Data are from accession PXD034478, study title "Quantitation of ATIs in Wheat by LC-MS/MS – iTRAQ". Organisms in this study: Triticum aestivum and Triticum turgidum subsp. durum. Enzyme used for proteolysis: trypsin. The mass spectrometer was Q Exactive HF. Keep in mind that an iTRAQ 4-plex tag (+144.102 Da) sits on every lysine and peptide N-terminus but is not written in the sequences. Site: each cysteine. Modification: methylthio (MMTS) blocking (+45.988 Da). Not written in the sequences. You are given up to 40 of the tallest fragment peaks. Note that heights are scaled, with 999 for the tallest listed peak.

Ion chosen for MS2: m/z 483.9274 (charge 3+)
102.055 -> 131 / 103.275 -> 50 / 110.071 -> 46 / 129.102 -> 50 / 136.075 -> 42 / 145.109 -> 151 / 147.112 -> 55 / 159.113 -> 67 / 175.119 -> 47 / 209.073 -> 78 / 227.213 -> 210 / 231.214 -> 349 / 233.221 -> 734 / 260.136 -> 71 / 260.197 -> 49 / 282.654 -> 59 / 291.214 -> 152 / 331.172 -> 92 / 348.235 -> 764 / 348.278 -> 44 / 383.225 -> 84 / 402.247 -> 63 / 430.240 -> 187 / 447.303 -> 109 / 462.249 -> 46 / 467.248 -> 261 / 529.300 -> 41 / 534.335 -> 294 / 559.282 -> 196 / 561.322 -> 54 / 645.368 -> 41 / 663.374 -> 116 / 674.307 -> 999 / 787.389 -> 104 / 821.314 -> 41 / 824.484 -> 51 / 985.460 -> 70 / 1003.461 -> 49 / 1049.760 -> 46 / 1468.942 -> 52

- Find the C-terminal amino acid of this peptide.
  Lysine, K.

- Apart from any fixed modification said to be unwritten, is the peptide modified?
  No.

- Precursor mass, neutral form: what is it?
  The value is 1448.760 Da, the product of (m/z − 1.00728) and 3.

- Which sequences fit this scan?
  DAVEDLESVGK
Probability correct: 0.99

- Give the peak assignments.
  102.055 imm. E | 145.109 intact tag | 260.136 b1 | 291.214 y1 | 331.172 b2 | 348.235 y2 | 402.247 a3 | 430.240 b3 | 447.303 y3 | 534.335 y4 | 559.282 b4 | 645.368 y5-H2O | 663.374 y5 | 674.307 b5 | 787.389 b6 | 985.460 b8-H2O | 1003.461 b8

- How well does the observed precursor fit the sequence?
  With a calculated m/z of 483.9274, the error comes to +0.1 ppm.

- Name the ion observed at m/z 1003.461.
  The ion b8 gives the peak at m/z 1003.461; it corresponds to the first 8 residues (DAVEDLES), charge 1+.

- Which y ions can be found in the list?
  y1, y2, y3, y4 and y5.